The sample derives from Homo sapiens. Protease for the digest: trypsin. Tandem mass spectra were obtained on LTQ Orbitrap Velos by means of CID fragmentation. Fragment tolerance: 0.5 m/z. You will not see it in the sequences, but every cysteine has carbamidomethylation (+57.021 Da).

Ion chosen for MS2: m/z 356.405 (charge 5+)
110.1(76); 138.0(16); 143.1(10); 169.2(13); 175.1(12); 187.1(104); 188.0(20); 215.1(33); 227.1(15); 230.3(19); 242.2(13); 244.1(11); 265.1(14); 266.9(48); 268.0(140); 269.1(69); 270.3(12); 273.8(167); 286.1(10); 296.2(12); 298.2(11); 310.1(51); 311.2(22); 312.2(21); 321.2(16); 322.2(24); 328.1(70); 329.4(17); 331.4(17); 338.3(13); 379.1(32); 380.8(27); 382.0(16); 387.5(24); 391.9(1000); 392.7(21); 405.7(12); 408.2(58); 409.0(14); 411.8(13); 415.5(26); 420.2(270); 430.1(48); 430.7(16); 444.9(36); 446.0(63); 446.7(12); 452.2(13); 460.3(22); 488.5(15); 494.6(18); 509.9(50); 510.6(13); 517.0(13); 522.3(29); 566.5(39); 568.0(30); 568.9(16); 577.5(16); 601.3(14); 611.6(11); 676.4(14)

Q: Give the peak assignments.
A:
110.1	imm(H)
187.1	a2
215.1	b2
273.8	y4++
322.2	y2
380.8	y6++
444.9	y7++
509.9	b9++
568.0	y9++

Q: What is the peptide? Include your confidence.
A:
  TITKLSFVKVDSHFR	99%